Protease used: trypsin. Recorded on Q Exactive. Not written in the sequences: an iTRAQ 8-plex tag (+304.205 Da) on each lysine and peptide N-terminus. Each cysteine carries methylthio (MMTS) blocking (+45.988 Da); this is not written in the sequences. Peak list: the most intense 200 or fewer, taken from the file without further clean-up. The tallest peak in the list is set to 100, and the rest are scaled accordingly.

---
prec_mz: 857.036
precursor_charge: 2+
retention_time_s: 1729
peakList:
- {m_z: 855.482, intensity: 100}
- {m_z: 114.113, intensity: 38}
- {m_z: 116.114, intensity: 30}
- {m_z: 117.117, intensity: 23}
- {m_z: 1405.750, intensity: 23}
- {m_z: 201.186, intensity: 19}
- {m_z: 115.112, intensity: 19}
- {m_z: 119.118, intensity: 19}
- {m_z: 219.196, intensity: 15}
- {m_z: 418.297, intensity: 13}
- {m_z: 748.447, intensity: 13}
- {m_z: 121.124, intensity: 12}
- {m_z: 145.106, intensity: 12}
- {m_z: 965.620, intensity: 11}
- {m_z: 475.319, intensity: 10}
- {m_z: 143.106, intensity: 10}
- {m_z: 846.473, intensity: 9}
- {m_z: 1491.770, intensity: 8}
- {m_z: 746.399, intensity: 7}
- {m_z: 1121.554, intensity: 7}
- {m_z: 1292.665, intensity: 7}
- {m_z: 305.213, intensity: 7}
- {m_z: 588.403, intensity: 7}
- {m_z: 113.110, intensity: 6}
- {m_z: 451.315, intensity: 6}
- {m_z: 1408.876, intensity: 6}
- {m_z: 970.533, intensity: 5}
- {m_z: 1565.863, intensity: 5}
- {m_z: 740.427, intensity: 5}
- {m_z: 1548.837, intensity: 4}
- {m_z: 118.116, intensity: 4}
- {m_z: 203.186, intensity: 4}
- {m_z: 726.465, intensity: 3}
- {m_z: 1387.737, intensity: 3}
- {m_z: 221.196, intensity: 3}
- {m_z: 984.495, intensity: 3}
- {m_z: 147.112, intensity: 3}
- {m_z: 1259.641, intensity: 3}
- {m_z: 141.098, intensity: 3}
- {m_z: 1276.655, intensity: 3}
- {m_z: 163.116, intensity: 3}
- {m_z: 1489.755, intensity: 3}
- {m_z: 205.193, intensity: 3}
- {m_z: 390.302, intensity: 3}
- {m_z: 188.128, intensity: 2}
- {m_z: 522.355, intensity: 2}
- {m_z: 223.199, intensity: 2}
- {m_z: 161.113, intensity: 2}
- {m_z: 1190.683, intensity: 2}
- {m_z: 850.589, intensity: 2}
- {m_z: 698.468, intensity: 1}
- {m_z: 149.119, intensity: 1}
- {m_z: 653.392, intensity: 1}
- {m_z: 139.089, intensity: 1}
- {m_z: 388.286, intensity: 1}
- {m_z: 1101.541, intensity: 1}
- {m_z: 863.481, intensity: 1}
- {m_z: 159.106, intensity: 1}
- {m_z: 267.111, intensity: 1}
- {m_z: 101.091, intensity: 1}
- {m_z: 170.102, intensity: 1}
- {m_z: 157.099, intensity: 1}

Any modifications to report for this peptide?
No, none to report.

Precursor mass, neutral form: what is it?
1712.057 Da [(m/z − 1.00728) × 2].

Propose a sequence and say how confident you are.
  IKDPEAK 95%

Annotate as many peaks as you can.
113.110: reporter ion, 114.113: reporter ion, 115.112: reporter ion, 116.114: reporter ion, 117.117: reporter ion, 118.116: reporter ion, 119.118: reporter ion, 305.213: tag ion, 390.302: a1, 418.297: b1, 451.315: y1, 522.355: y2, 748.447: y4, 850.589: b2, 863.481: y5, 965.620: b3

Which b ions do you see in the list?
b1, b2 and b3.

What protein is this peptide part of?
Calreticulin (Lalb_Chr21g0310331, A0A6A4NC58, Lupinus albus), residues 213 to 219; the same sequence is also encoded elsewhere (other genes: 6).

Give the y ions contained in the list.
y1, y2, y4 and y5.